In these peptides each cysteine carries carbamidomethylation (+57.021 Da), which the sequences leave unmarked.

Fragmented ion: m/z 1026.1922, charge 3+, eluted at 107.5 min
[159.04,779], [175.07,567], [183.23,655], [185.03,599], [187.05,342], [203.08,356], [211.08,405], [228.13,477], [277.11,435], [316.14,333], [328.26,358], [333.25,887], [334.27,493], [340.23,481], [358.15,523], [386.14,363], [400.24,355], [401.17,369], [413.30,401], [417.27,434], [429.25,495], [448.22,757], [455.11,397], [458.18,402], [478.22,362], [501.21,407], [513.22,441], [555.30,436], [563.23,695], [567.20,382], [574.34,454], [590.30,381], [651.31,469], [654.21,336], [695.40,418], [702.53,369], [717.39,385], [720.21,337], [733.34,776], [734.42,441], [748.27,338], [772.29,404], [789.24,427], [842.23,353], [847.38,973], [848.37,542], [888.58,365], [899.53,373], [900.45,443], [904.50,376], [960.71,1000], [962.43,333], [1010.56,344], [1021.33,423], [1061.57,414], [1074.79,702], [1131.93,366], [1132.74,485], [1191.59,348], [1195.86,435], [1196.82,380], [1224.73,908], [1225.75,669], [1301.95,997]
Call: GSDDTPLEDVGALMVASGHPEVVLIGIGATR (highly likely, 90%)
Mods: none
Molecular formula: C132H218N36O46S
Calculated monoisotopic mass: 3075.5547 Da
Precursor mass error: +0.0 ppm
Cleavages seen: 9 of 30
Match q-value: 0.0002
Organism: Mycolicibacterium smegmatis
Measured neutral mass: 3075.555 Da
Labelled peaks:
175.07,y1
574.34,y6
899.53,y9
1224.73,y12
789.24,y16^2
904.50,y18^2
960.71,y19^2
1131.93,y23^2
1195.86,b24^2
1225.75,y12 isotope

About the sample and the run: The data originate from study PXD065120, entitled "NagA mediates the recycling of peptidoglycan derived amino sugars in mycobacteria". The material is from Mycolicibacterium smegmatis. Conditions of this sample: material: whole cells; medium: Middlebrook 7H9; time: mid-exponential phase (OD600 0.8); genotype: nagA deletion mutant. The peptides result from digestion with trypsin. MS instrument: Orbitrap Fusion. Low-resolution MS/MS; allow 0.5 m/z on fragment masses.